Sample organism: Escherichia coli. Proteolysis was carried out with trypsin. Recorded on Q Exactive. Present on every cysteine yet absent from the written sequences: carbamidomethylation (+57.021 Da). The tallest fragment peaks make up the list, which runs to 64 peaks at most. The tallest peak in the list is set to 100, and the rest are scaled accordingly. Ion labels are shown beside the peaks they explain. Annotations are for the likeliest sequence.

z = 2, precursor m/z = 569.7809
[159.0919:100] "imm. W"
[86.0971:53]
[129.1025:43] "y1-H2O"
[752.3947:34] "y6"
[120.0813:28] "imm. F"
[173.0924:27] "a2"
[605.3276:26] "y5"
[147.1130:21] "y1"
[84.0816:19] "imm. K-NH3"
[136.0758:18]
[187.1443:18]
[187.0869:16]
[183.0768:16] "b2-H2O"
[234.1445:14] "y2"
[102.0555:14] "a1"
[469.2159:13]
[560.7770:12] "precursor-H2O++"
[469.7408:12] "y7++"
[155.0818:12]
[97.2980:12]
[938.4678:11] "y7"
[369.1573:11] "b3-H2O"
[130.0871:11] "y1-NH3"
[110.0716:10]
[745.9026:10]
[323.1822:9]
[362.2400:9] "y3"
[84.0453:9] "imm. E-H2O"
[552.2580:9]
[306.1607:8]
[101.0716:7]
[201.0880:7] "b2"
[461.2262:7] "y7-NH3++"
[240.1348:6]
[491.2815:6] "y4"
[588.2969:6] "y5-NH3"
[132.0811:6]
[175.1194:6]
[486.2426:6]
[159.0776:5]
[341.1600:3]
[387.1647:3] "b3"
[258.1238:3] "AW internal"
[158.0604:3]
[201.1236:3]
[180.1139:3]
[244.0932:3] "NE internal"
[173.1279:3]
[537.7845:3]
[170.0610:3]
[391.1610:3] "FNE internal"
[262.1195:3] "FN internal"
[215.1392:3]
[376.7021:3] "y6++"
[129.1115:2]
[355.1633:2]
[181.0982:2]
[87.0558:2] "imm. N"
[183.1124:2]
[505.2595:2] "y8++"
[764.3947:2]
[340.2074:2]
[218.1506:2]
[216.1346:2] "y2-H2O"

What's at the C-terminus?
Residue: lysine (K).

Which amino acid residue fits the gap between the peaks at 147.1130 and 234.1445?
Gap: 87.0315 | Match: serine (S) | Residue mass: 87.0320

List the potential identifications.
#1 EAWFNEKSK - 99%

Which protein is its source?
Keratin, type I cytoskeletal 10 (KRT10, P13645, Homo sapiens), residues 337 to 345.